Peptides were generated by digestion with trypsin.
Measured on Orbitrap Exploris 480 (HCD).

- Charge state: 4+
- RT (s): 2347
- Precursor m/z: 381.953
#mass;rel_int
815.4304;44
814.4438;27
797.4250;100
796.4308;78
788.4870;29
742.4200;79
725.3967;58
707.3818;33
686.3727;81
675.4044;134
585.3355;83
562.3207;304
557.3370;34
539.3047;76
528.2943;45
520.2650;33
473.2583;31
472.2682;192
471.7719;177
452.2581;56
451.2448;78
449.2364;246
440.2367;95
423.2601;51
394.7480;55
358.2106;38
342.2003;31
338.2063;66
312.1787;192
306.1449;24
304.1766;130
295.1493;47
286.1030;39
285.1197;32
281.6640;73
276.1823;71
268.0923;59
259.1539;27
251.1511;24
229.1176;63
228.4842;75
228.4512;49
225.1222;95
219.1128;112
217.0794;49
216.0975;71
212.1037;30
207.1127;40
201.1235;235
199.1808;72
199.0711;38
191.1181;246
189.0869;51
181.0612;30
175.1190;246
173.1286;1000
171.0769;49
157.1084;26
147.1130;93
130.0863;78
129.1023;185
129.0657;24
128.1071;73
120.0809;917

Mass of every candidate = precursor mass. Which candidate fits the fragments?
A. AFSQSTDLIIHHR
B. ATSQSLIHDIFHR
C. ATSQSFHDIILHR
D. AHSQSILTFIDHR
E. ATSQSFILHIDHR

Final answer: A, AFSQSTDLIIHHR.

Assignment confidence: very strong, 99%
Peak assignments:
- 175.12: y1 +R
- 312.18: y2 +H
- 449.24: y3 +H
- 225.12: y3(2+)
- 562.32: y4 +I
- 281.66: y4(2+)
- 675.40: y5 +I
- 338.21: y5(2+)
- 788.49: y6 +L
- 394.75: y6(2+)
- 452.26: y7(2+) +D
- 219.11: b2 +AF
- 306.14: b3 +S
- 157.11: y1-H2O
- 295.15: y2-NH3
- 191.12: a2
- 171.08: ST-H2O internal
- 189.09: ST internal
- 201.12: DL-CO internal
- 216.10: SQ internal
- 229.12: DL internal
- 251.15: IH internal
- 342.20: DLI internal
- 120.08: imm. F